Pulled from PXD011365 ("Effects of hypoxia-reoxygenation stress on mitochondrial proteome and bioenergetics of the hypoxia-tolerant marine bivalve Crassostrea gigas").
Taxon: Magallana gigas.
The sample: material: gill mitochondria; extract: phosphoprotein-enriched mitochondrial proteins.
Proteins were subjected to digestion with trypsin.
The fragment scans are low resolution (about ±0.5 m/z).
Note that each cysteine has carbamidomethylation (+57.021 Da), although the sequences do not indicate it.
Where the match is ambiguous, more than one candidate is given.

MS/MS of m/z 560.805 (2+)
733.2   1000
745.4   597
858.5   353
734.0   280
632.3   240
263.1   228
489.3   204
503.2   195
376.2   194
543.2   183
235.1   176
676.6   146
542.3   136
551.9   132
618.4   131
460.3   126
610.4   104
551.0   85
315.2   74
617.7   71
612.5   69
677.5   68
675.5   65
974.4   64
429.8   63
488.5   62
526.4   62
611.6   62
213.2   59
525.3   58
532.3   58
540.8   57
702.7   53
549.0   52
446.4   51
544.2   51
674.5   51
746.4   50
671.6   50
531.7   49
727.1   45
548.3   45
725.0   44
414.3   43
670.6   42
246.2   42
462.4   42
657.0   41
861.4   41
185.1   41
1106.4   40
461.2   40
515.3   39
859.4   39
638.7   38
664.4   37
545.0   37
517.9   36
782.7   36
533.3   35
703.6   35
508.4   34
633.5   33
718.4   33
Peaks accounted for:
745.4	y6
858.5	y7
632.3	y5
263.1	b2
489.3	b4
503.2	y4
376.2	b3
235.1	a2
551.9	p-H2O++
618.4	b5
675.5	b6
974.4	b8
429.8	y7++
446.4	y3
746.4	y6 iso1
861.4	b7
859.4	y7 iso1
633.5	y5 iso1
Ranked matches:
1) DFILEGWLK - confident
Intensity explained: 42%
Bonds covered: 7 of 8
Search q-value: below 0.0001
Neutral mass: 1119.595 Da